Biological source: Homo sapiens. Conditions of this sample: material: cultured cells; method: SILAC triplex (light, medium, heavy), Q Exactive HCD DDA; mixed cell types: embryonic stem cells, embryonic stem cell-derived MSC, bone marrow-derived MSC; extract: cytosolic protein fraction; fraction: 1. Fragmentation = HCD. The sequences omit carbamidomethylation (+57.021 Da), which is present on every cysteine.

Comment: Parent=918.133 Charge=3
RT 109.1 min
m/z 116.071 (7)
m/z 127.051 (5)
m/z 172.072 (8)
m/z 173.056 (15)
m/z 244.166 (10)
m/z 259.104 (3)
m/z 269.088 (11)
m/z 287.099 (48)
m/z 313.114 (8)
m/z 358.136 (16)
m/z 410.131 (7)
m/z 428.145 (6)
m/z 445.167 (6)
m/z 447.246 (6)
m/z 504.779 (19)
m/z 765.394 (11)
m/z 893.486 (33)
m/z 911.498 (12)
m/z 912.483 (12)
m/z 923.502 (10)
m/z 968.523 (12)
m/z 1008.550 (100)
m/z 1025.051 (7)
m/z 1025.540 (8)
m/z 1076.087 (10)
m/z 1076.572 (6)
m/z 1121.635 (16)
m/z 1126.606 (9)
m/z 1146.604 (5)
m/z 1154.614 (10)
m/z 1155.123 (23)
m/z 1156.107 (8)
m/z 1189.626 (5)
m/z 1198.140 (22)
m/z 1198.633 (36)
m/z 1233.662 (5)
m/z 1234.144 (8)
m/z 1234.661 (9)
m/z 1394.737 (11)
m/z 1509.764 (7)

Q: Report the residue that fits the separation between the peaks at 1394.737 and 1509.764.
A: Peak-to-peak difference 115.027; matches aspartate (D), residue mass 115.027.

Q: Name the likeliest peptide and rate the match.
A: DGNASGTTLLEALDCILPPTRPTDKP, 99%

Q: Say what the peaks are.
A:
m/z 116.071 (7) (y1)
m/z 127.051 (5) (?)
m/z 172.072 (8) (int(GN))
m/z 173.056 (15) (b2)
m/z 244.166 (10) (y2)
m/z 259.104 (3) (a3)
m/z 269.088 (11) (b3-H2O)
m/z 287.099 (48) (b3)
m/z 313.114 (8) (?)
m/z 358.136 (16) (b4)
m/z 410.131 (7) (?)
m/z 428.145 (6) (b5-NH3)
m/z 445.167 (6) (b5)
m/z 447.246 (6) (y8-H2O++)
m/z 504.779 (19) (y9++)
m/z 765.394 (11) (?)
m/z 893.486 (33) (y8-H2O)
m/z 911.498 (12) (y8)
m/z 912.483 (12) (?)
m/z 923.502 (10) (?)
m/z 968.523 (12) (y17++)
m/z 1008.550 (100) (y9)
m/z 1025.051 (7) (y18++)
m/z 1025.540 (8) (?)
m/z 1076.087 (10) (?)
m/z 1076.572 (6) (?)
m/z 1121.635 (16) (y10)
m/z 1126.606 (9) (?)
m/z 1146.604 (5) (?)
m/z 1154.614 (10) (y21++)
m/z 1155.123 (23) (y21++ 13C)
m/z 1156.107 (8) (?)
m/z 1189.626 (5) (y22-NH3++)
m/z 1198.140 (22) (y22++)
m/z 1198.633 (36) (y22++ 13C)
m/z 1233.662 (5) (y23++)
m/z 1234.144 (8) (?)
m/z 1234.661 (9) (?)
m/z 1394.737 (11) (y12)
m/z 1509.764 (7) (y13)

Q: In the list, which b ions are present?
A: b2, b3, b4 and b5.

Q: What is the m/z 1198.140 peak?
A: The signal at m/z 1198.140 corresponds to y22++, namely the last 22 residues (SGTTLLEALDCILPPTRPTDKP), charge 2+.

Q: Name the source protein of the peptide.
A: Elongation factor 1-alpha 1 (EEF1A1, P68104), residues 220 to 245 (shared; other genes: 1).